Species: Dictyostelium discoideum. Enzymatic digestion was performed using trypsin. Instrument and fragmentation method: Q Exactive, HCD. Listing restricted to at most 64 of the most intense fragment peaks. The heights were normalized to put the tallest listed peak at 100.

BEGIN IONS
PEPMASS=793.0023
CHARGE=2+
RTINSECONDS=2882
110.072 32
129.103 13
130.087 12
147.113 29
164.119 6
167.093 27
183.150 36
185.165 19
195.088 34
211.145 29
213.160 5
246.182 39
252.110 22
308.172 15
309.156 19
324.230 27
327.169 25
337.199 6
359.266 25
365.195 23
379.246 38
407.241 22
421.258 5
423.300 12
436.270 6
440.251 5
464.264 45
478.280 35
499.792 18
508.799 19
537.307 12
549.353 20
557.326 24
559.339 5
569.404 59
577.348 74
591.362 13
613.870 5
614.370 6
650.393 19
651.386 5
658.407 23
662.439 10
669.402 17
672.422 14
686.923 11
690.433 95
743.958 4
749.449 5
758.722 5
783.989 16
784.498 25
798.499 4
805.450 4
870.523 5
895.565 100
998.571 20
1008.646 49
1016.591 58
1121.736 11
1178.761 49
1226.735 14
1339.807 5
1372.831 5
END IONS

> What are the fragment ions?
147.11  y1
246.18  y2
359.27  y3
569.40  y5
895.57  y8
1008.65  y9
1121.74  y10
1178.76  y11
658.41  y12++
1372.83  y13
686.92  y13++
213.16  b2
407.24  b4
464.26  b5
577.35  b6
690.43  b7
1016.59  b10
508.80  b10++
557.33  b11++
1226.74  b12
613.87  b12++
1339.81  b13
129.10  y1-H2O
130.09  y1-NH3
559.34  b6-H2O
672.42  b7-H2O
870.52  b9-H2O
998.57  b10-H2O
499.79  b10-H2O++
185.17  a2
379.25  a4
436.27  a5
549.35  a6
662.44  a7
783.99  precursor-H2O++
167.09  int GH-CO
183.15  int LP-CO
195.09  int GH
211.15  int LP
252.11  int GHG
308.17  int LGH
309.16  int PTQ-H2O
324.23  int ILP
327.17  int PTQ
365.20  int LGHG
421.26  int HGIL
423.30  int PIIV
440.25  int LPTQ
537.31  int PTQPI
650.39  int PTQPII
110.07  immonium H
614.37  b12++ isotope
784.50  precursor-H2O++ isotope

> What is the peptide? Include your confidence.
1) VLGHGILPTQPIIVK 99%

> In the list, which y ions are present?
y1, y2, y3, y5, y8, y9, y10, y11, y12 and y13.